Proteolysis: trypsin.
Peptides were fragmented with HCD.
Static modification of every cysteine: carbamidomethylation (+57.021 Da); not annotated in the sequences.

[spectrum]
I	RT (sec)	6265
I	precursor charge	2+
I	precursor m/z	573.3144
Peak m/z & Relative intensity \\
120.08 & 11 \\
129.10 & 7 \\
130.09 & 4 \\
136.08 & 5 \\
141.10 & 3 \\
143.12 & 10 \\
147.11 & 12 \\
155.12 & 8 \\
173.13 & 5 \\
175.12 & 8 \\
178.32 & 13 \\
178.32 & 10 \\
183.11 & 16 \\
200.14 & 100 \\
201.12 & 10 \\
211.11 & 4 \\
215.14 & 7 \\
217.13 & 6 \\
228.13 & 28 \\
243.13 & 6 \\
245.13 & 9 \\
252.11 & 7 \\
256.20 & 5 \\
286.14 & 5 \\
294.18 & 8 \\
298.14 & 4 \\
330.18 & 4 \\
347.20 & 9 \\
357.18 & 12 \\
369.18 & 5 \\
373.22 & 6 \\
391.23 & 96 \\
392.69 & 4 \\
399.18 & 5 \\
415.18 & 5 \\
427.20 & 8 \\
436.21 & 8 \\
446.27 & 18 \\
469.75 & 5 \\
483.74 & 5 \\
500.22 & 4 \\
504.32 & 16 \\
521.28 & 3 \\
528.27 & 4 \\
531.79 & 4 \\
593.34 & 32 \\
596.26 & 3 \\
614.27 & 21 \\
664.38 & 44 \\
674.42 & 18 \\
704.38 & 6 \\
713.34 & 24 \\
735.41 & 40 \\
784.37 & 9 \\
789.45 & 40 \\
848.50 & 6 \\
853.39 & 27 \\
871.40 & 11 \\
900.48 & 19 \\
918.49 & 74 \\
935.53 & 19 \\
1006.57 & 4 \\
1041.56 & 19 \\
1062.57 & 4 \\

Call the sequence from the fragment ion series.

Neutral mass 1144.614 Da (precursor m/z 573.3144, 2+).

y ladder, starting at 19.018 for water plus a proton, read from the C-terminus:
y1 147.11: +128.09 = K
y2 294.18: +147.07 = F
y3 391.23: +97.05 = P
y4 504.32: +113.09 = L/I
y6 674.42: +170.10 = a gap that may be A + V, or G + L/I (this step gives no order)
y7 789.45: +115.03 = D
y8 918.49: +129.04 = E
From: last y ion; to: whole peptide (MH+); difference: 227.13 = a gap that may be A + R, or L/I + N, or Q + V (this step gives no order)

b-ion ladder, read starting at the N-terminus, from a single proton (1.007):
b2 228.13: +227.12 = a gap that may be A + R, or L/I + N, or Q + V (this step gives no order)
b3 357.18: +129.05 = E

So far the sequence reads <227.12>ED<170.10>LPFK, with masses in place of the unread parts. Read L as L or I.

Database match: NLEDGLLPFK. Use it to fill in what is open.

227.12: NL, 227.127 by calculation
170.10: GL, 170.106 by calculation
Peptide mass: 1144.613 Da (calculated).

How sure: 99%
Peak annotations: 147.11 (y1); 294.18 (y2); 391.23 (y3); 504.32 (y4); 674.42 (y6); 789.45 (y7); 918.49 (y8); 228.13 (b2); 357.18 (b3); 129.10 (y1-H2O); 130.09 (y1-NH3); 373.22 (y3-H2O); 900.48 (y8-H2O); 211.11 (b2-NH3); 200.14 (a2); 215.14 (internal LE-CO); 217.13 (internal PF-CO); 243.13 (internal LE); 245.13 (internal PF); 286.14 (internal DGL); 415.18 (internal LEDG); 120.08 (imm. F)
Apparently also in the isolation window: NHFTNVASLAAFVTAR/3 at m/z 573.64, with 175.12 (y1); 252.11 (b2); 347.20 (y3); 399.18 (b3); 446.27 (y4); 500.22 (b4); 593.34 (y5); 614.27 (b5); 664.38 (y6); 713.34 (b6); 735.41 (y7); 784.37 (b7); 848.50 (y8); 871.40 (b8); 935.53 (y9); 1006.57 (y10)